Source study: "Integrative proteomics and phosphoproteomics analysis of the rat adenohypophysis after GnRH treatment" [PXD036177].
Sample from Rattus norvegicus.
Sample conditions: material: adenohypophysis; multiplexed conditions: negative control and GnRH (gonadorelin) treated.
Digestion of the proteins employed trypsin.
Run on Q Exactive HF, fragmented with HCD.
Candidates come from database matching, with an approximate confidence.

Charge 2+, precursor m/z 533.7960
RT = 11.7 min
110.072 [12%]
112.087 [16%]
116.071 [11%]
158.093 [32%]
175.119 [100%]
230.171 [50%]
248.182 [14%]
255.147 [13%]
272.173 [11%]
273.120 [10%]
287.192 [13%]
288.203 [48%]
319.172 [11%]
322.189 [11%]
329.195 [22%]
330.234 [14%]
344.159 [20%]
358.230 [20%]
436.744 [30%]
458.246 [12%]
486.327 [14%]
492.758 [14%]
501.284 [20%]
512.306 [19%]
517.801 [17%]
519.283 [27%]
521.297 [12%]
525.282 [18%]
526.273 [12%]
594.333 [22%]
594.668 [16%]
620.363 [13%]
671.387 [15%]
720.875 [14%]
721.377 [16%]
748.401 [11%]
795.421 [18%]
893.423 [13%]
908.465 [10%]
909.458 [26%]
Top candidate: [+229.1629]-GAPGEPGPR
How sure: high
Mods: a TMT 6/10/11-plex tag on the N-terminus
Theoretical neutral mass: 1065.5770 Da
Cleavages seen: 6 of 8
Organism: Rattus norvegicus
Peak labels:
- y1, 175.119
- cleaved tag, 230.171
- y1-NH3, 158.093
- y3, 329.195
- b2, 358.230
- b4, 512.306
- b7, 795.421
- precursor-NH3 2+, 525.282
- R-NH3 immonium, 112.087
- a2, 330.234
- y2-NH3, 255.147
- b1, 287.192
- y2, 272.173